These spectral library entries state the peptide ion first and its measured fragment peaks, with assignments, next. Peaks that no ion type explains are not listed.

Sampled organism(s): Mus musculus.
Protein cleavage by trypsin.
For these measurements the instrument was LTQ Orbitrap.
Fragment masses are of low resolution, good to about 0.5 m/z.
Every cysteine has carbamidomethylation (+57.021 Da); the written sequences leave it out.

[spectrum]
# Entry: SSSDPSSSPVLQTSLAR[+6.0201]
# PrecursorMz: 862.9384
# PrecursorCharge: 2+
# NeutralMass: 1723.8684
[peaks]
349.3	5% a4
452.3	6% y4
496.2	100% y9++
553.5	13% y5
648.3	9% b7
675.0	72% y13++
681.4	20% y6
717.2	7% b8-H2O
735.4	23% b8
819.4	50% y16++
854.2	7% precursor-H2O++
990.7	55% y9
991.5	6% y9 isotope
1077.5	20% y10
1164.6	9% y11
1172.6	8% b12
1348.9	12% y13
Confidence in the match: 99%

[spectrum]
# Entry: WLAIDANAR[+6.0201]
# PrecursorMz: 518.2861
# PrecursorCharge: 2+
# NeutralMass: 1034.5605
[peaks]
272.2	21% a2
300.1	23% b2
366.2	5% y3
371.3	14% b3
437.2	11% y4
456.2	4% a4
484.2	8% b4
509.1	17% precursor-H2O++
552.3	23% y5
599.3	2% b5
665.5	23% y6
736.4	100% y7
737.4	2% y7 isotope
Confidence in the match: 99%